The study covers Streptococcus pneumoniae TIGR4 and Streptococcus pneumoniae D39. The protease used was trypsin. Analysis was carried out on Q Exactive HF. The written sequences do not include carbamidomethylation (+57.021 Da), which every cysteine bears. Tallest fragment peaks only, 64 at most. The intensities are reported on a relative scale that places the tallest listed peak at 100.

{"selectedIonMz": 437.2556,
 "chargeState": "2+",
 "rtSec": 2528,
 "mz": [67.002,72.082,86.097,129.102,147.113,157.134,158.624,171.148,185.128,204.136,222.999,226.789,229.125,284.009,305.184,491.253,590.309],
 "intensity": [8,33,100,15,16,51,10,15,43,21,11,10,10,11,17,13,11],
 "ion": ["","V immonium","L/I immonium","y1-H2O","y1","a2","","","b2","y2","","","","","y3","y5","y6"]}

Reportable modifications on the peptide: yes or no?
Nope.

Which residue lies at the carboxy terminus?
Lysine [K].

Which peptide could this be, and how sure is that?
LAVVDATGK, 99%

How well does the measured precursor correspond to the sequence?
Calculated m/z: 437.2556; error: -0.1 ppm.

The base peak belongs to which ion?
The ion at m/z 86.097 is L/I immonium, corresponding to the immonium ion of leucine or isoleucine.

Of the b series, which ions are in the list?
b2.